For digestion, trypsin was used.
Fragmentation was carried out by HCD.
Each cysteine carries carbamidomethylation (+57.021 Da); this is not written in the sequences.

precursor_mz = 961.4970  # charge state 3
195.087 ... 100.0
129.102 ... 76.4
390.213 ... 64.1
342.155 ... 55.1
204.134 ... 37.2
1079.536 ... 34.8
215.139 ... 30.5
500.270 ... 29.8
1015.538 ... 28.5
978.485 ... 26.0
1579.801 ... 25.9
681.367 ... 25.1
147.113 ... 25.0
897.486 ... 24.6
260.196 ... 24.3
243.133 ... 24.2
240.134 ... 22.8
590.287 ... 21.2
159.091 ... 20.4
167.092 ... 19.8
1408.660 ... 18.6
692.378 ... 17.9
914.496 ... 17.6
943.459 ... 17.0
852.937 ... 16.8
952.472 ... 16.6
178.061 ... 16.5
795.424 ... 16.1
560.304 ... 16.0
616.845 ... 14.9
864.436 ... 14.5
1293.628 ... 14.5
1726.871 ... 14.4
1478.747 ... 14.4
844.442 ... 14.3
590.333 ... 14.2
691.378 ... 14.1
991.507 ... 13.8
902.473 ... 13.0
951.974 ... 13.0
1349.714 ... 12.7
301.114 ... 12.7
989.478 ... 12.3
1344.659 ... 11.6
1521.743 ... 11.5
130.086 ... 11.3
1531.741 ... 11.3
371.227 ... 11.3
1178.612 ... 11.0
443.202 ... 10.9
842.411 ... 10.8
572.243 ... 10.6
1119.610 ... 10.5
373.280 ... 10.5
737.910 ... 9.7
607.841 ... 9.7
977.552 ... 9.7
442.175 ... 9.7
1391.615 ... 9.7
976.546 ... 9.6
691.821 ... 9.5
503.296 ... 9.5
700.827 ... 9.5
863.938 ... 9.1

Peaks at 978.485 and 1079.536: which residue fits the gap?
Difference 101.051, in line with threonine (T) (residue mass 101.048).

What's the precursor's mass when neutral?
It is 2881.469 Da, since (m/z − 1.00728) × 3 gives that value.

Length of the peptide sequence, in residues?
24 amino acid residues.

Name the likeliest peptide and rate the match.
LEKEKSEFKLELDDVTSNM[Oxidation]EQIIK - very strong

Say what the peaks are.
y1: 147.113
y2: 260.196
y3: 373.280
y8: 978.485
y9: 1079.536
y10: 1178.612
y11: 1293.628
y12: 1408.660
y13: 1521.743
b2: 243.133
b3: 371.227
b4: 500.270
b7: 844.442
b8: 991.507
b9: 1119.610
b9++: 560.304
b10++: 616.845
b11++: 681.367
b12++: 737.910
b13++: 795.424
b14++: 852.937
b15++: 902.473
y1-H2O: 129.102
y1-NH3: 130.086
y8-CH4SO: 914.496
y9-CH4SO: 1015.538
y12-CH4SO: 1344.659
b10-H2O++: 607.841
a2: 215.139

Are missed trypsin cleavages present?
The sequence shows 3: after K3, K5 and K9.